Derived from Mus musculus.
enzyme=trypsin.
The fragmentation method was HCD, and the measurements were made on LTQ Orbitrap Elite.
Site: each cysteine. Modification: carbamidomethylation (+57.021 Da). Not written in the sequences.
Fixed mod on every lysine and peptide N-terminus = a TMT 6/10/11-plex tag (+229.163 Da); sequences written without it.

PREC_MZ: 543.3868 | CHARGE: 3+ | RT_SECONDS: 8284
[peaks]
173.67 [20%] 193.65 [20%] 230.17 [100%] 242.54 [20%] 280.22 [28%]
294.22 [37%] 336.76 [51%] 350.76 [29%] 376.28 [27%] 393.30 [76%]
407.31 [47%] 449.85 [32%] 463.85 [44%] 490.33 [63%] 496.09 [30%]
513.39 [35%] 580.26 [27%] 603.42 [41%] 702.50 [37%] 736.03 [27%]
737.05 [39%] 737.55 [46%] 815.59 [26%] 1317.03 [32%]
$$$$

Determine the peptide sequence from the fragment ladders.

The 3+ precursor at m/z 543.3868 corresponds to a neutral mass of 1627.139 Da.

Beginning at water plus a proton (19.018), read the y ions from the C-terminus:
y1 376.28: +357.26 = K(+229.16)
y2 490.33: +114.05 = N
y3 603.42: +113.09 = L/I
y4 702.50: +99.08 = V
y5 815.59: +113.09 = L/I
MH+ exceeds the last y ion by 812.56, corresponding to an open gap

These steps get as far as [812.56 Da]LVLNK, leaving the gaps open. Any L could be I.

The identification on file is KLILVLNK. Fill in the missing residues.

- [+229.1629]-K[+229.1629]LI: calculated 812.589, observed 812.56
Its calculated mass is 1627.137 Da, and the precursor gives 1627.139.

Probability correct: 0.99
Assigned peaks: 376.28: y1; 490.33: y2; 603.42: y3; 702.50: y4; 815.59: y5; 294.22: b1 2+; 350.76: b2 2+; 407.31: b3 2+; 463.85: b4 2+; 513.39: b5 2+; 230.17: tag ion